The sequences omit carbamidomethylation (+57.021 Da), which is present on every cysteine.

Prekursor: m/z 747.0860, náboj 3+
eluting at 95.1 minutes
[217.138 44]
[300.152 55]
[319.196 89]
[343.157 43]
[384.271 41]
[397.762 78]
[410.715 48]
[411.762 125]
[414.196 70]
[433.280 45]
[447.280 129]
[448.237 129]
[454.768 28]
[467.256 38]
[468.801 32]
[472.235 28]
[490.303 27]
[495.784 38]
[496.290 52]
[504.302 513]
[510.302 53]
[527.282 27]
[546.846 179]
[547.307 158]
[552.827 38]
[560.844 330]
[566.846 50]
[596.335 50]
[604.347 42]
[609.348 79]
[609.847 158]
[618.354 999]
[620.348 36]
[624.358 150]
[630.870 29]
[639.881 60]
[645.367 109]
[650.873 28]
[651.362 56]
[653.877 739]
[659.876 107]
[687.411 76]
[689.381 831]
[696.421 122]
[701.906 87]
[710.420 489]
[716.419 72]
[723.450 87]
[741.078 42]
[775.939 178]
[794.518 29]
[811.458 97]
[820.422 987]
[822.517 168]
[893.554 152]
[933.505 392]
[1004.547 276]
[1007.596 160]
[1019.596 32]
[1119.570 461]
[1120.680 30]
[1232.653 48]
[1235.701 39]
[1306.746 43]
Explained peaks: 319.196 y3 +TAK, 448.237 y4 +E, 547.307 y5 +V, 689.381 y7 +AA, 820.422 y8 +M, 410.715 y8++, 933.505 y9 +L, 467.256 y9++, 1004.547 y10 +A, 1119.570 y11 +D, 1232.653 y12 +L, 384.271 b3 +KVR, 723.450 b6 +PEL, 822.517 b7 +V, 411.762 b7++, 893.554 b8 +A, 447.280 b8++, 1007.596 b9 +N, 504.302 b9++, 1120.680 b10 +L, 560.844 b10++, 1235.701 b11 +D, 1306.746 b12 +A, 653.877 b12++, 710.420 b13++ +L, 775.939 b14++ +M, 811.458 b15++ +A, 495.784 b9-NH3++, 609.348 b11-H2O++, 609.847 b11-NH3++, 645.367 b12-NH3++, 701.906 b13-NH3++, 794.518 a7, 741.078 p-H2O+++, 300.152 int LDA, 414.196 int ANLD, 496.290 int RPEL
Proposed peptide: KVRPELVANLDALMAAVETAK - confident
Formula: C98H171N27O30S
Backbone bonds with an ion: 14 of 20
Source protein: Phage particle protein (gp48, A9J7E5)

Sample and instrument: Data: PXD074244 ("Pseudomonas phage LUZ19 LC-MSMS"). The biological material was derived from Pseudomonas phage LUZ19. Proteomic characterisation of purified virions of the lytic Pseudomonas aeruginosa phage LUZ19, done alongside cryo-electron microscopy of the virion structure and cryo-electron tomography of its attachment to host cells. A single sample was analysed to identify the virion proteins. Proteolysis: trypsin. Spectra were acquired on impact II.